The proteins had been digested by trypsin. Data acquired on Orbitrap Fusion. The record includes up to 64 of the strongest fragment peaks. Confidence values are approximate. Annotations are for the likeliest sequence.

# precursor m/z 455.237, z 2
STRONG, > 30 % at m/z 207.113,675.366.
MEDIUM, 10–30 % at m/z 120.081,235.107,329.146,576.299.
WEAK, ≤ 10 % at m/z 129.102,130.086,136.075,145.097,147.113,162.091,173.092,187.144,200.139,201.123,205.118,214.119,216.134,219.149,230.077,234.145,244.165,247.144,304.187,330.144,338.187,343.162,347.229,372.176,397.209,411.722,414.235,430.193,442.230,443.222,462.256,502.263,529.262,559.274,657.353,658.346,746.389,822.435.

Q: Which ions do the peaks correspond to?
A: [(120.081, "imm. F"), (129.102, "y_1-H2O"), (130.086, "y_1-NH3"), (147.113, "y_1"), (201.123, "internal-LS"), (207.113, "a_2"), (214.119, "internal-VN"), (216.134, "y_2-H2O"), (219.149, "internal-FV-CO"), (230.077, "internal-ND"), (234.145, "y_2"), (235.107, "b_2"), (247.144, "internal-FV"), (329.146, "internal-VND"), (338.187, "y_6^2"), (343.162, "internal-NDL"), (347.229, "y_3"), (411.722, "y_7^2"), (430.193, "internal-NDLS"), (442.230, "internal-VNDL"), (462.256, "y_4"), (559.274, "y_5-NH3"), (576.299, "y_5"), (657.353, "y_6-H2O"), (658.346, "y_6-NH3"), (675.366, "y_6"), (822.435, "y_7")]

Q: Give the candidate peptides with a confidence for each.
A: SFVNDLSK 99%

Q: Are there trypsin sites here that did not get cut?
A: Zero.

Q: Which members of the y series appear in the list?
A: y1, y2, y3, y4, y5, y6 and y7.

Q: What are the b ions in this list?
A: b2.